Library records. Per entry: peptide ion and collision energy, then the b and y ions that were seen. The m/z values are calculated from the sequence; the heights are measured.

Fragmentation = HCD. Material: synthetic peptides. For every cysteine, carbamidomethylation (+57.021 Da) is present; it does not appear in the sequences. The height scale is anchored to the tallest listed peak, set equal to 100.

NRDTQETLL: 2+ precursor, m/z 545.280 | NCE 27
132.102 18 y1
245.186 26 y2
271.151 3 b2
308.146 3 b5^2+
372.667 10 b6^2+
423.191 32 b7^2+
479.733 4 b8^2+
487.226 5 b4
615.284 21 b5
744.327 39 b6
845.375 100 b7
958.459 38 b8

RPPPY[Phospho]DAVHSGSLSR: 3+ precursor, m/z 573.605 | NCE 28
175.119 8 y1
254.161 71 b2
372.193 42 y7^2+
403.665 2 b6^2+
421.728 3 y8^2+
457.246 7 y9^2+
462.267 2 y4
519.289 14 y5
557.247 9 b9^2+
600.763 2 b10^2+
606.321 42 y6
684.801 12 y12^2+
733.327 100 y13^2+
743.379 18 y7
781.854 14 y14^2+
806.323 11 b6
842.448 2 y8
877.360 12 b7
976.429 27 b8

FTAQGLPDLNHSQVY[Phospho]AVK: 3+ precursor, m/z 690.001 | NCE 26
147.113 4 y1
246.181 1 y2
249.123 24 b2
317.218 1 y3
320.160 2 b3
448.219 6 b4
505.241 2 b5
506.237 2 y8^2+
560.248 3 y4
563.258 2 y9^2+
618.325 3 b6
619.800 6 y10^2+
659.316 1 y5
677.314 2 y11^2+
725.840 100 y12^2+
782.382 14 y13^2+
810.893 95 y14^2+
874.407 5 y7
874.922 6 y15^2+
910.441 69 y16^2+
960.964 10 y17^2+
961.446 7 b17^2+
1125.509 1 y9
1450.673 4 y12

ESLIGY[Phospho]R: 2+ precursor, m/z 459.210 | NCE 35
175.119 18 y1
217.082 7 b2
294.631 1 y4^2+
418.149 5 y2
475.170 100 y3
588.254 55 y4
701.338 18 y5
788.370 4 y6

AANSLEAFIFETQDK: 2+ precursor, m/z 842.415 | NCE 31
143.081 24 b2
147.113 6 y1
257.124 24 b3
262.140 20 y2
344.156 37 b4
390.198 23 y3
457.241 10 b5
491.246 76 y4
586.283 8 b6
620.289 46 y5
657.320 7 b7
767.357 98 y6
804.389 5 b8
880.441 62 y7
1027.510 75 y8
1098.547 95 y9
1227.589 100 y10
1340.673 28 y11
1427.705 16 y12
1541.748 3 y13